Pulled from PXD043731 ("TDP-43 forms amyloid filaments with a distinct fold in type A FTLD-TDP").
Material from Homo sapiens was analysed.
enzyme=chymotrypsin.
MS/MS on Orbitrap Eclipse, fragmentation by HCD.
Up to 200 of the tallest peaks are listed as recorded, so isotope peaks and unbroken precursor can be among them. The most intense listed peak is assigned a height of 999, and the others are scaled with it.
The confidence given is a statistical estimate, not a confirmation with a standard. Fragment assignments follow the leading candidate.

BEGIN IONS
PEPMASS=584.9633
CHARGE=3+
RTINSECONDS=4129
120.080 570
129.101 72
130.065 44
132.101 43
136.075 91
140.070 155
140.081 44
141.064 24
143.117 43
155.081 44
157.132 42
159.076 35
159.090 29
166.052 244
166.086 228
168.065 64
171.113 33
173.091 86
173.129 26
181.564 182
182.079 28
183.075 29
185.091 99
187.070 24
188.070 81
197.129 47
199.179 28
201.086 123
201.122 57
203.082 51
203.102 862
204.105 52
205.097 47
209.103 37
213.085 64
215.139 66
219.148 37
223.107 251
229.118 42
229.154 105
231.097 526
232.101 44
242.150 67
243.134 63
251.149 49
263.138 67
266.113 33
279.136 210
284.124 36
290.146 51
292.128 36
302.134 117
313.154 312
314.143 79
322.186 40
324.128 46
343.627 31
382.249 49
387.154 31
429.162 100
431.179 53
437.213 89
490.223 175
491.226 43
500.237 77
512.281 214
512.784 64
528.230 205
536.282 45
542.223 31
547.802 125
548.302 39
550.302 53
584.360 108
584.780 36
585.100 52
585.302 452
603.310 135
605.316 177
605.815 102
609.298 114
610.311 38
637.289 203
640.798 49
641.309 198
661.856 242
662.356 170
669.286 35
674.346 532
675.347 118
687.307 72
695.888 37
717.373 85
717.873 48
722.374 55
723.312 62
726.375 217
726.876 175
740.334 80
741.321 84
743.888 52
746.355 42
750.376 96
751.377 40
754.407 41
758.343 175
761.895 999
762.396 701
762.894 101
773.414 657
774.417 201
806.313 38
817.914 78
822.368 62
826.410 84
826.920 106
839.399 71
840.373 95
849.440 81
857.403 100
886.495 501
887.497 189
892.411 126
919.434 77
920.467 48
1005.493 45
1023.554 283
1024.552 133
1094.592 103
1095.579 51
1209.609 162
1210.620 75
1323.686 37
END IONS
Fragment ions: 290.15 y2, 490.22 y4, 603.31 y5, 674.35 y6, 773.41 y7, 886.50 y8, 1023.55 y9, 512.28 y9²⁺, 1094.59 y10, 547.80 y10²⁺, 1209.61 y11, 605.32 y11²⁺, 661.86 y12²⁺, 726.38 y13²⁺, 761.90 y14²⁺, 826.41 y15²⁺, 231.10 b2, 302.13 b3, 431.18 b4, 717.37 y13-H2O²⁺, 213.09 b2-H2O, 284.12 b3-H2O, 203.10 a2, 143.12 VA-CO internal, 159.08 DA-CO internal, 171.11 VA internal, 173.09 EA-CO internal, 183.08 EA-H2O internal, 187.07 DA internal, 201.09 EA internal, 201.12 ID-CO internal, 209.10 AH internal, 215.14 EI-CO internal, 229.12 ID internal, 243.13 EI internal, 251.15 HL internal, 322.19 AHL internal, 324.13 DAH internal, 437.21 IDAH internal, 204.11 a2+i, 232.10 b2+i, 491.23 y4+i, 512.78 y9²⁺+i, 548.30 y10²⁺+i, 605.82 y11²⁺+i, 662.36 y12²⁺+i, 675.35 y6+i, 717.87 y13-H2O²⁺+i, 726.88 y13²⁺+i, 762.40 y14²⁺+i, 762.89 y14²⁺+2i, 774.42 y7+i, 887.50 y8+i, 1024.55 y9+i, 1210.62 y11+i
Possible identities:
1. TEAEIDAHLVALAERD [0.99]
Modified residues: none | Elemental formula: C74H121N21O28 | Calculated monoisotopic mass: 1751.8690 Da | Mass error: -0.5 ppm | Explained intensity: 57% | Bonds covered: 13 of 15 | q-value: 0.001 | Observed mass: 1751.868 Da | Order not fixed by the main ion series: A13-E14, R15-D16